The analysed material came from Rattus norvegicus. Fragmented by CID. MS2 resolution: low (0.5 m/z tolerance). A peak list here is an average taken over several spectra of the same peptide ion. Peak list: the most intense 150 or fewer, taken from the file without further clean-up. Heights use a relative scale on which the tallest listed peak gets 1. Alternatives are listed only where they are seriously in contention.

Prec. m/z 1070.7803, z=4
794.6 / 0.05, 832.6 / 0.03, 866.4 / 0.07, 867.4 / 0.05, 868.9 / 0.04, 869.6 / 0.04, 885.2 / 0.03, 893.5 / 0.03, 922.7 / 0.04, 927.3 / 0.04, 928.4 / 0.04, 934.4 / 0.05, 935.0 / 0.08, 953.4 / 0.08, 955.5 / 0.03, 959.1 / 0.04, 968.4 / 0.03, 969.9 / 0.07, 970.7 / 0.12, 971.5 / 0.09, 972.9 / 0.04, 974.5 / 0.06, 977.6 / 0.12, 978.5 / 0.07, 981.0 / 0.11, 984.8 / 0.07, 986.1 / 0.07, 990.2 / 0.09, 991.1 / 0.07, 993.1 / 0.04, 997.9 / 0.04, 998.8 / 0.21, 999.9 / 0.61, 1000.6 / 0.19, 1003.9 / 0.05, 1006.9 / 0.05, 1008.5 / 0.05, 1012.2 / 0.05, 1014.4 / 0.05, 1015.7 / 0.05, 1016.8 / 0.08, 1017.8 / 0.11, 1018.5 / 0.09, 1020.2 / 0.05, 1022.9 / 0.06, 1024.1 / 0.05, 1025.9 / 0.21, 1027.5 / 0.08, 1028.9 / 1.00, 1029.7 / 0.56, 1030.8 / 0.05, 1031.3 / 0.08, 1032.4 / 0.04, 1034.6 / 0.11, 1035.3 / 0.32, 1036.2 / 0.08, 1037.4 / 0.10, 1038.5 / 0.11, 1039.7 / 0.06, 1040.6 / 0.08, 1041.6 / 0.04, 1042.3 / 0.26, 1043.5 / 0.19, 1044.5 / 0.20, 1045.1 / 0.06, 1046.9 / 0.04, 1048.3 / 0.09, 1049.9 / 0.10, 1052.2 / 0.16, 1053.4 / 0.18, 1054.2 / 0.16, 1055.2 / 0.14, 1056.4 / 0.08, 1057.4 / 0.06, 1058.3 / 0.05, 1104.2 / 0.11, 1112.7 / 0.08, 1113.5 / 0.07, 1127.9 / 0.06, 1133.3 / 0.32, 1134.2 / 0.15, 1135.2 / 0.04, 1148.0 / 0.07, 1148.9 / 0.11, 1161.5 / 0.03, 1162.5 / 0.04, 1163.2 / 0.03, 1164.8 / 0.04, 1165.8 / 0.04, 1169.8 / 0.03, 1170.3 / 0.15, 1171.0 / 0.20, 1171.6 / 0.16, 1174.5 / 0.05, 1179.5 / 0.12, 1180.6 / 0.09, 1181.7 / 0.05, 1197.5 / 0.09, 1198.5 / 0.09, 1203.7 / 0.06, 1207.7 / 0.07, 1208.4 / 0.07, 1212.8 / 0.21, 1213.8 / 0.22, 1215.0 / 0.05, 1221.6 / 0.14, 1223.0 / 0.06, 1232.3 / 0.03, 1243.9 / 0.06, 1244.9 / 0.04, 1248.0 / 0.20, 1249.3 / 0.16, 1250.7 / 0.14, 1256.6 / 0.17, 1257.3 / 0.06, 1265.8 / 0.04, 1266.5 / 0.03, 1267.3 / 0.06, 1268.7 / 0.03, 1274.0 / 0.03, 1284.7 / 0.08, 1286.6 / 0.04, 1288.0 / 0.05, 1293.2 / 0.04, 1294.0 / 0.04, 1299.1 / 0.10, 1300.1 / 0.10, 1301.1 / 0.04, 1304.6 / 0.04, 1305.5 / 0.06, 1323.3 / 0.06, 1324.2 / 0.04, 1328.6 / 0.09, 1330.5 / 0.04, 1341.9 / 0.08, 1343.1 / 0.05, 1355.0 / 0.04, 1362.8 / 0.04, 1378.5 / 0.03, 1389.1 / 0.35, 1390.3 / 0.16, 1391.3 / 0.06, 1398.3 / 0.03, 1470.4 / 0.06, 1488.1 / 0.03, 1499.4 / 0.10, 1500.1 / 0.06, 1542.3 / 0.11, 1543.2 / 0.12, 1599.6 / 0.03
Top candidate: GSLGAEQQLSLISGC[Carbamidomethyl]GNLAEAVEGAMHIQEC[Carbamidomethyl]VPENLELKK
ID confidence: good, 90%
PTMs: carbamidomethylation on C15 and carbamidomethylation on C31
Molecular formula: C180H299N51O63S3
Annotation:
970.7,y8
999.9,y27^3
1028.9,b21^2 or y28^3
1133.3,y31^3
1171.6,b24^2
1197.5,b12
1212.8,y21^2
1248.0,y22^2
1284.7,b13
1389.1,b28-H2O^2 or b28-NH3^2
1542.3,y28^2